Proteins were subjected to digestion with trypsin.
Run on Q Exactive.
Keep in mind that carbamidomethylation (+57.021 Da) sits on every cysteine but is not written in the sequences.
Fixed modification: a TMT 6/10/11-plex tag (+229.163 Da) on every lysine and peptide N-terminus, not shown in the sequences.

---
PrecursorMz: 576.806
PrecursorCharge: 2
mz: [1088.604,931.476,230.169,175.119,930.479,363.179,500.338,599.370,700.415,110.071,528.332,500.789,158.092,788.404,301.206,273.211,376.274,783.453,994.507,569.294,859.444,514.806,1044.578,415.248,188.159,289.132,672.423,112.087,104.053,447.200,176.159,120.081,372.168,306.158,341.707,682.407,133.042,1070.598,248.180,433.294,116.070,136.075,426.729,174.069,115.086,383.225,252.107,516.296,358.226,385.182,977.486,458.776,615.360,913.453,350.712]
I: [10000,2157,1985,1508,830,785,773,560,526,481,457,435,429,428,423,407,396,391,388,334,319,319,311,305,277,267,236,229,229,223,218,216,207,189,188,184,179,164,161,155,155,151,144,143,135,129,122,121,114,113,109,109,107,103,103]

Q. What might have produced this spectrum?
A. AGGIATM(ox)MR (0.99)

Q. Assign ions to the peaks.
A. 104.053 immonium M, 112.087 immonium R-NH3, 158.092 y1-NH3, 175.119 y1, 230.169 cleaved tag, 273.211 a1, 289.132 y2-NH3, 301.206 b1, 306.158 y2, 358.226 b2, 415.248 b3, 500.338 a4, 528.332 b4, 599.370 b5, 672.423 a6, 682.407 b6-H2O, 700.415 b6, 783.453 b7-CH4SO, 788.404 y8-CH4SO

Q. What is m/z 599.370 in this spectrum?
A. Ion b5 is the peak at m/z 599.370: the first 5 residues (AGGIA), charge 1+.

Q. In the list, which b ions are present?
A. b1, b2, b3, b4, b5 and b6.

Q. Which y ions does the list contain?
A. y1 and y2.

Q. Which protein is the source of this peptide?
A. Agmatinase (NEMVEDRAFT_v1g211198, A7SEW0), residues 4 to 12.